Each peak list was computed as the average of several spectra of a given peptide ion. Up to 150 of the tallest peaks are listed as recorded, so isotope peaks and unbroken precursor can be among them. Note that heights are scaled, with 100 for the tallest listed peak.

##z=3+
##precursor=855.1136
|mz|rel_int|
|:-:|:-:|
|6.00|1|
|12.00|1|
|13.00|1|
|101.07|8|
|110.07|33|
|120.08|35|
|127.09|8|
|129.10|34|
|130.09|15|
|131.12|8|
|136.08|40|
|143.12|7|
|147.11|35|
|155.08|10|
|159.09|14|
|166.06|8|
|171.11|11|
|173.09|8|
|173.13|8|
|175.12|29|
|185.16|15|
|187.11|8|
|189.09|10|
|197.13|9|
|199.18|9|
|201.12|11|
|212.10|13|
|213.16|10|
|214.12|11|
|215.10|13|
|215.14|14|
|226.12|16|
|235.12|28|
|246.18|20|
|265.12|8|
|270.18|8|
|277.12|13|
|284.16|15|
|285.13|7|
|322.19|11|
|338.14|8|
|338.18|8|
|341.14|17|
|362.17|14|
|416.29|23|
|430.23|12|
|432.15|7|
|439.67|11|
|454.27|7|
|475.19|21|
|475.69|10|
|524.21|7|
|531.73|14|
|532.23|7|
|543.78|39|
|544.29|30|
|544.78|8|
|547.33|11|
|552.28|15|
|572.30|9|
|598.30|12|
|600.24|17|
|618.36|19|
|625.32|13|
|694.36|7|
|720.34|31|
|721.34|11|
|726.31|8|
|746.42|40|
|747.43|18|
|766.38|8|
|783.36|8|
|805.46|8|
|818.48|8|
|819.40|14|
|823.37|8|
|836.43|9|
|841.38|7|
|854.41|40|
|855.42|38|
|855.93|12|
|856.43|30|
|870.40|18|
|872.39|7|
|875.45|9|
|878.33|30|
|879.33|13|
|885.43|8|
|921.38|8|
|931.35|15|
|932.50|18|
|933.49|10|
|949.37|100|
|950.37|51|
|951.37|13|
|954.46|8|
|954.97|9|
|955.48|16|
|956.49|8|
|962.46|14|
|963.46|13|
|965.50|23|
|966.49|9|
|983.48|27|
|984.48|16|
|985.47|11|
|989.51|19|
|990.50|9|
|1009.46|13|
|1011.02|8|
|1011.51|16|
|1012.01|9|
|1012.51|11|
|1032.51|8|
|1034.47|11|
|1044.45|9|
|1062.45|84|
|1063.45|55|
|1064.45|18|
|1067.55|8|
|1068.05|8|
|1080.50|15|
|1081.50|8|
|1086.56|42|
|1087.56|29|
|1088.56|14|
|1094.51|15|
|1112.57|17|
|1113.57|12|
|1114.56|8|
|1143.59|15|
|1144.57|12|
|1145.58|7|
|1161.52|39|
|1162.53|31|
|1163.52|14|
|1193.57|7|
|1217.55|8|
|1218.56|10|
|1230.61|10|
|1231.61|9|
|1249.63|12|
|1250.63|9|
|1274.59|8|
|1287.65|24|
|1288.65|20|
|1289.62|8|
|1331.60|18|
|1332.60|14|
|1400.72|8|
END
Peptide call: STLQILLVNHINHANEVDETFR
Estimated probability: 0.99
PTMs: none
Cleavages seen: 11 of 21
Protein: L-lysine 2,3-aminomutase (epmB, P39280)
Residues whose order the peaks leave open: S1-T2, L3-Q4, L6-I11, N15-E16, V17-D18, E19-T20
Assignments: imm(F) (120.08) | imm(H) (110.07) | y1 (175.12) | y11 (1331.60) | b20-H2O++ (1112.57) | y17++ isotope (1011.51) | b3-H2O (284.16) | y4 (552.28) | y9 (1080.50) | y11 isotope (1332.60) | y8 (1009.46) | b4 (430.23) | y17++ 3rd isotope (1012.51) | y2 (322.19) | b2 (189.09) | y10 isotope (1218.56) | y17++ 2nd isotope (1012.01) | y10 (1217.55) | y18++ isotope (1068.05) | y17++ (1011.02) | imm(Q) (101.07) | y18++ (1067.55) | y6 (766.38) | y9 isotope (1081.50)

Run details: This sample is of Escherichia coli origin. Ions fragmented via HCD.